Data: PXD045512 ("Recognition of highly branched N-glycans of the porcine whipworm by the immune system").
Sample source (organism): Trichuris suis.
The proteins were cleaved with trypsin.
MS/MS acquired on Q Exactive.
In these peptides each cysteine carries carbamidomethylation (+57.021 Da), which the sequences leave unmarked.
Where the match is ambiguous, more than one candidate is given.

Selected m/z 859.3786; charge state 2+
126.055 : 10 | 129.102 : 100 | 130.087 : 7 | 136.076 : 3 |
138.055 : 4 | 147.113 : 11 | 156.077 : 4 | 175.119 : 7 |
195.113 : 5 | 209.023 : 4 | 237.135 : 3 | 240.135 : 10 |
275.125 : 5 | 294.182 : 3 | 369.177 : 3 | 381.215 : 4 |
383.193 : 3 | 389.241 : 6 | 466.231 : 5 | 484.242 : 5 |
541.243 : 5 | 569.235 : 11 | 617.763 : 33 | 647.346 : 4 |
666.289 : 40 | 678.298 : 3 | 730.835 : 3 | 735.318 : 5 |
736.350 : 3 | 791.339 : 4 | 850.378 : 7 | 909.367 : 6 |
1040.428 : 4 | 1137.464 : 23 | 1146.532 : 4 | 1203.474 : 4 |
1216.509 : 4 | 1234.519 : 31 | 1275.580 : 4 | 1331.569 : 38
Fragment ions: 147.113 (y1) | 294.182 (y2) | 381.215 (y3) | 541.243 (y4) | 129.102 (y1-H2O) | 130.087 (y1-NH3) | 850.378 (parent-H2O(2+))
Rank 1: SADNSDAKSGFPCSFK 25%; alternatively AAYHEYQ(deam)HELQGDR 20%; alternatively AAYHEYQHELQ(deam)GDR 20%; alternatively anything else 35%
Measured neutral mass: 1716.743 Da